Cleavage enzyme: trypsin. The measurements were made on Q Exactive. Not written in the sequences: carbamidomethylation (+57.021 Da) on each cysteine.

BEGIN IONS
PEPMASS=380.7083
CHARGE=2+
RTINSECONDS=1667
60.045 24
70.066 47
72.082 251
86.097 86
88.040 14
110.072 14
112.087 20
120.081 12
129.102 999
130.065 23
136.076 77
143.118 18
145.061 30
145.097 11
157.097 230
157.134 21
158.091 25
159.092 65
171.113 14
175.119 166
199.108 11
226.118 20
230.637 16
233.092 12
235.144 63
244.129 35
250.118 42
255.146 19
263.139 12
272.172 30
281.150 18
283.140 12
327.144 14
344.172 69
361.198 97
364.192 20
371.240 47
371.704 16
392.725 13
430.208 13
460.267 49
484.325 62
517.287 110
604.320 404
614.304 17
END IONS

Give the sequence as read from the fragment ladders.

Neutral mass 759.402 Da (precursor m/z 380.7083, 2+).

y series from the C-terminal end, starting value H2O + H+ (19.018):
y1 175.119: +156.101 = R
y2 361.198: +186.079 = W
y3 460.267: +99.069 = V
y4 517.287: +57.020 = G
y5 604.320: +87.033 = S
Remainder from the last y ion to MH+: 156.09 = perhaps R, or G + V (order unknown)

The b series goes from the N-terminus, and its starting value is a proton (1.007):
b(n) 157.097: +156.090 = perhaps R, or G + V (order unknown)
b(n) 244.129: +87.032 = S

Combined: <156.090>SGVWR. These steps give only the mass of each gap.

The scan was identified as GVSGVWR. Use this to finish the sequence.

Gap 156.090 -> GV (156.090)
Calculated mass 759.403 Da; observed 759.402 Da.

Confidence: 0.99
Identified fragments:
175.119 y1+
361.198 y2+
460.267 y3+
517.287 y4+
604.320 y5+
157.097 b2+
244.129 b3+
158.091 y1-NH3+
344.172 y2-NH3+
226.118 b3-H2O+
283.140 b4-H2O+
129.102 a2+
371.704 precursor-H2O++
145.061 int SG
430.208 int SGVW
60.045 immonium S
72.082 immonium V
112.087 immonium R-NH3
159.092 immonium W